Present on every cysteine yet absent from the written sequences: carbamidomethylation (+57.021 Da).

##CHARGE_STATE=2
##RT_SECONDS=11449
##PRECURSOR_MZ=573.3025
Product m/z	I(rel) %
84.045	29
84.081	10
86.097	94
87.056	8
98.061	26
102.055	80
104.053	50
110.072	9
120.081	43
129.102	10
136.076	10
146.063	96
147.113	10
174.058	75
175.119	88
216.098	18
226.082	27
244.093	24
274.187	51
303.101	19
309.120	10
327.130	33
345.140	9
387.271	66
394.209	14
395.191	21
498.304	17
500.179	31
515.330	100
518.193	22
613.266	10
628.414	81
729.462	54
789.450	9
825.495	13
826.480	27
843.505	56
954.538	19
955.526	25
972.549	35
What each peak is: imm E-H2O = 84.045, imm L/I = 86.097, imm N = 87.056, imm E = 102.055, imm M = 104.053, a1 = 146.063, b1 = 174.058, y1 = 175.119, internal-NT = 216.098, internal-EN-H2O = 226.082, internal-EN = 244.093, y2 = 274.187, b2 = 303.101, internal-ENT-H2O = 327.130, internal-ENT = 345.140, y3 = 387.271, y4-NH3 = 498.304, b4-H2O = 500.179, y4 = 515.330, b4 = 518.193, b5-H2O = 613.266, y5 = 628.414, y6 = 729.462, y7-H2O = 825.495, y7-NH3 = 826.480, y7 = 843.505, y8-H2O = 954.538, y8-NH3 = 955.526, y8 = 972.549
Plausible peptides: {"(ac)-MENTLQLVR": "99%"}
PTMs: acetylation on the N-terminus
Chemical formula: C48H84N14O16S
Share of listed intensity explained: 88%
Cleavages seen: 8 of 8
Protein match: ATP-dependent (S)-NAD(P)H-hydrate dehydratase (NAXD, Q8IW45)
Species: Homo sapiens
Observed mass: 1144.590 Da
Order not fixed by the main ion series: none

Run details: The specimen is from Homo sapiens. Recorded for this sample: material: high-grade serous ovarian tumour tissue; clinical group: high-grade serous ovarian cancer. Fragmentation = HCD.